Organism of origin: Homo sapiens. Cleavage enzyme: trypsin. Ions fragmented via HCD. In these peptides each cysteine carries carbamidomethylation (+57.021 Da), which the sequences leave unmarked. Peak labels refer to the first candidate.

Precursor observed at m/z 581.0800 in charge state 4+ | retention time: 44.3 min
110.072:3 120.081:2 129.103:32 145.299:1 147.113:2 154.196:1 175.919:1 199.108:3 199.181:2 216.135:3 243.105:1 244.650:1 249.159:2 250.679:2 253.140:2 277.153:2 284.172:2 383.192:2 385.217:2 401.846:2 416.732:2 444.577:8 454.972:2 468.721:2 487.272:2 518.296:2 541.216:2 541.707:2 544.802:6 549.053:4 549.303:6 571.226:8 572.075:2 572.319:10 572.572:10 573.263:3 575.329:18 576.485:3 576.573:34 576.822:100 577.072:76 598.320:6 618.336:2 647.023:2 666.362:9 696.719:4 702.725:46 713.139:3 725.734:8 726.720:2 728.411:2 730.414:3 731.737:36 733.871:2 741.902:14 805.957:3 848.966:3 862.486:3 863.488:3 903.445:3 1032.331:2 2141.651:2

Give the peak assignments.
ion	m/z
y1+ +K	147.113
y2+ +H	284.172
y7++	385.217
y13++	741.902
y15++ +IK	862.486
y15+++	575.329
y19+++	702.725
y20+++ +S	731.737
y20++++	549.053
b2+ +KS	216.135
b6+	598.320
b14+++	518.296
b16++ +SG	848.966
b18+++ +LE	647.023
b20+++ +VH	725.734
y1-H2O+	129.103
b2-NH3+	199.108
parent-H2O++++	576.573
parent-NH3++++	576.822
int PGVE	383.192
imm(H)	110.072
y20++++ isotope	549.303
parent-NH3++++ isotope	577.072

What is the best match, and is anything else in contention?
KSPGVEIKSLRELDSGLEVHK
Certainty: 90%